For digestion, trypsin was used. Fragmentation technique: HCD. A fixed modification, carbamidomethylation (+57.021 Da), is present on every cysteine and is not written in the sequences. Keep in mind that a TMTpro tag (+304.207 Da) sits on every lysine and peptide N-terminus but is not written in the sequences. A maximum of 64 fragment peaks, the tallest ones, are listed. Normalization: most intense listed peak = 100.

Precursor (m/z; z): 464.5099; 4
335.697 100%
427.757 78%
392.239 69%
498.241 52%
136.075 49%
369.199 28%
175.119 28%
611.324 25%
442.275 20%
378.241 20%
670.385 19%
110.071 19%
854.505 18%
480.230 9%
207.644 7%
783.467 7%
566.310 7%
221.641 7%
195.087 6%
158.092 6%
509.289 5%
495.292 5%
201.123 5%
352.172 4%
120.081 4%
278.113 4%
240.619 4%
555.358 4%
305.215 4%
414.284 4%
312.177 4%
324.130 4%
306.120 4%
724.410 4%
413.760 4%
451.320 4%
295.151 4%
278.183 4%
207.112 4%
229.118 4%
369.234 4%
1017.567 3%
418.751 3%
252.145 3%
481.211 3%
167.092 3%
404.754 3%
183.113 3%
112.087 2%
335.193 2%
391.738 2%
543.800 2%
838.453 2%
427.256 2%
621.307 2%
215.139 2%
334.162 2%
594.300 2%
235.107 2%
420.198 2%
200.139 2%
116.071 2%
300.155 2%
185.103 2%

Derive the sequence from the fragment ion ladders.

Precursor at m/z 464.5099 and 4+, hence neutral mass 1854.010 Da.

From a start of water plus a proton (19.018), the y ions read from the C-terminal end:
y1 175.119: +156.101 = R
y2 312.177: +137.058 = H
y3 369.199: +57.022 = G
y4 498.241: +129.042 = E
y5 611.324: +113.083 = L/I
y6 724.410: +113.086 = L/I
y7 838.453: +114.043 = N
MH+ - last y ion: 1016.56 = a stretch of undetermined residues

b ions in order from the N-terminus, measured from a proton (1.007):
b1 442.275: +441.268 = H with the terminal +304.21
b2 555.358: +113.083 = L/I
b3 670.385: +115.027 = D
b4 783.467: +113.082 = L/I
b5 854.505: +71.038 = A
b6 1017.567: +163.062 = Y

Match: HLDLAYNLLEGHR, calculated mass 1854.007 Da. The steps do not tell L from I, so the letters chosen there are not shown by the ladders.

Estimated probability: 0.99
Peak labels: 110.071 = immonium H, 112.087 = immonium R-NH3, 136.075 = immonium Y, 158.092 = y1-NH3, 167.092 = GH-CO internal, 175.119 = y1, 185.103 = y3++, 195.087 = GH internal, 201.123 = LD-CO internal, 207.112 = AY-CO internal, 221.641 = b1++, 229.118 = LD internal, 235.107 = AY internal, 240.619 = y4-H2O++, 278.113 = YN internal, 278.183 = b2++, 295.151 = y2-NH3, 300.155 = DLA internal, 305.215 = intact tag, 306.120 = EGH-H2O internal, 312.177 = y2, 324.130 = EGH internal, 335.697 = b3++, 352.172 = y3-NH3, 369.199 = y3, 392.239 = b4++, 414.284 = a1, 418.751 = b5-H2O++, 427.757 = b5++, 442.275 = b1, 480.230 = y4-H2O, 481.211 = y4-NH3, 498.241 = y4, 509.289 = b6++, 555.358 = b2, 566.310 = b7++, 594.300 = y5-NH3, 611.324 = y5, 670.385 = b3, 724.410 = y6, 783.467 = b4, 838.453 = y7, 854.505 = b5, 1017.567 = b6